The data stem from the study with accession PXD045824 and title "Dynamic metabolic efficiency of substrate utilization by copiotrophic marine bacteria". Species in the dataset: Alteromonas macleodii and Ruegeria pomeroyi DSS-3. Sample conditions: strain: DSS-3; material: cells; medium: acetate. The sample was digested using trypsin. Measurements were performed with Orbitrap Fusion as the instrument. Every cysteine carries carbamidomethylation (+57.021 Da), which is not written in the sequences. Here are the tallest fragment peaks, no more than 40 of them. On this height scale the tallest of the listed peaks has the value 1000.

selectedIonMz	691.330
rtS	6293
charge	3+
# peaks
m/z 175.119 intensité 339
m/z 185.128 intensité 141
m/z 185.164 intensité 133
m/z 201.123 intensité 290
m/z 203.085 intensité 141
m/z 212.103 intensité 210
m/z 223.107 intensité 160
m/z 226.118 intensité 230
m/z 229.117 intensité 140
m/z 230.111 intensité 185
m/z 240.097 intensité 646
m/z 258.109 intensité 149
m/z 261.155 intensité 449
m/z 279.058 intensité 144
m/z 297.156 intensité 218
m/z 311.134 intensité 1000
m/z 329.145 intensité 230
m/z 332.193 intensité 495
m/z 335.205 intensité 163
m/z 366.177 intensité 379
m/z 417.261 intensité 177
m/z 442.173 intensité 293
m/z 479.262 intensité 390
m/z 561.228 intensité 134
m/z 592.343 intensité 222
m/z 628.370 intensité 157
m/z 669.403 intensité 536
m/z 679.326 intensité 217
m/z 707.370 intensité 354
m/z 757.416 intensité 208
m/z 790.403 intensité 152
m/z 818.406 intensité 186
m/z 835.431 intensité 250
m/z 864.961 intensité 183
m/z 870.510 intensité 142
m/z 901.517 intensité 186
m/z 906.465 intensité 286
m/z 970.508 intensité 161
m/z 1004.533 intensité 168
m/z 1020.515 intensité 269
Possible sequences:
- EQAMLSYTQNAQDLFANK (0.99)
Formula: C89H138N24O31S
Theoretical neutral mass: 2070.9681 Da
Bonds covered: 10 of 17
Protein's organism: Ruegeria pomeroyi
Neutral mass: 2070.968 Da
Residues whose order the peaks leave open: E1-Q2, M4-Q9, N17-K18
Marked peaks: 201.123 int LS; 203.085 int AM; 229.117 int DL; 230.111 a2; 240.097 b2-H2O; 258.109 b2; 261.155 y2; 311.134 b3-H2O; 329.145 b3; 332.193 y3; 442.173 b4-H2O; 479.262 y4; 592.343 y5; 707.370 y6; 818.406 y7-NH3; 835.431 y7; 906.465 y8; 1020.515 y9